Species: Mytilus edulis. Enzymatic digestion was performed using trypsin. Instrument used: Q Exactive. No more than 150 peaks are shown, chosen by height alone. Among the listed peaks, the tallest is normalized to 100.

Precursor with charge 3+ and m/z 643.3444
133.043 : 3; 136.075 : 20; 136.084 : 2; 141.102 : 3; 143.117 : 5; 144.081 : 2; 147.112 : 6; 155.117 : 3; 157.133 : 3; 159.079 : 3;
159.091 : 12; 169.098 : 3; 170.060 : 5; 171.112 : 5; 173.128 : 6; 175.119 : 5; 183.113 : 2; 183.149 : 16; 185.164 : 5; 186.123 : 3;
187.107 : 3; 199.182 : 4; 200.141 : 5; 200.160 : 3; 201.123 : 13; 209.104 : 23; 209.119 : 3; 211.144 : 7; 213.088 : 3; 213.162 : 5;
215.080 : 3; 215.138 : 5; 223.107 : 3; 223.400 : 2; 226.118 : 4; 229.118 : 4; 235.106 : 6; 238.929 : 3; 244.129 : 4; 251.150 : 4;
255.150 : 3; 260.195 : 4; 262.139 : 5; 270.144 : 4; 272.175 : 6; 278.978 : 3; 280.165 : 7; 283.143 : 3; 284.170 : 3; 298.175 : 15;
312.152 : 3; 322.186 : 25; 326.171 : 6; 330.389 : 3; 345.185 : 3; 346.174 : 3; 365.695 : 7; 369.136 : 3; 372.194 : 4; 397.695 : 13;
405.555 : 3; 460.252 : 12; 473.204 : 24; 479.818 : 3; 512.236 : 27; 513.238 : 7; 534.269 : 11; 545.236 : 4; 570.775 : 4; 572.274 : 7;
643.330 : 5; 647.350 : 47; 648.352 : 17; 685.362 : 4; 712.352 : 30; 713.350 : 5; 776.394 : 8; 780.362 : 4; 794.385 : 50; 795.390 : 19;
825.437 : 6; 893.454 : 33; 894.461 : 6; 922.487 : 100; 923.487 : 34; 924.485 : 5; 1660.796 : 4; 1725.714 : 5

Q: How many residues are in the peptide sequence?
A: Its length is 17 residues.

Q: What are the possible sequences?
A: AHIPDIM[+15.9949]VIPISISYDK
How sure: confident, 99%

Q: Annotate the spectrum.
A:
imm(Y): 136.08
y_1: 147.11
IS-CO internal: 173.13
IS-H2O internal: 183.11
IP-CO internal: 183.15
VI-CO internal: 185.16
IS internal: 201.12
b_2: 209.10
IP internal: 211.14
PD internal: 213.09
VI internal: 213.16
DI internal: 229.12
y_2-H2O: 244.13
HI internal: 251.15
y_2: 262.14
PIS-H2O internal: 280.17
PIS internal: 298.18
b_3: 322.19
IPD internal: 326.17
b_7++: 397.70
PDIM[+15.9949] internal: 473.20
y_4: 512.24
y_4 M+1: 513.24
b_5: 534.27
PDIM[+15.9949]V internal: 572.27
b_6: 647.35
b_6 M+1: 648.35
PDIM[+15.9949]VI internal: 685.36
y_6: 712.35
y_6 M+1: 713.35
b_7: 794.39
b_7 M+1: 795.39
y_7: 825.44
b_8: 893.45
b_8 M+1: 894.46
y_8: 922.49
y_8 M+1: 923.49
y_8 M+2: 924.49

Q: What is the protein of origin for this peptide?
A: GNPAT (MEDL_4526, A0A8S3Q2U0), residues 261 to 277 (other genes whose proteins hold it: 1).

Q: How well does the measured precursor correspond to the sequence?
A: Theory gives m/z 643.3448; the error is then -0.6 ppm.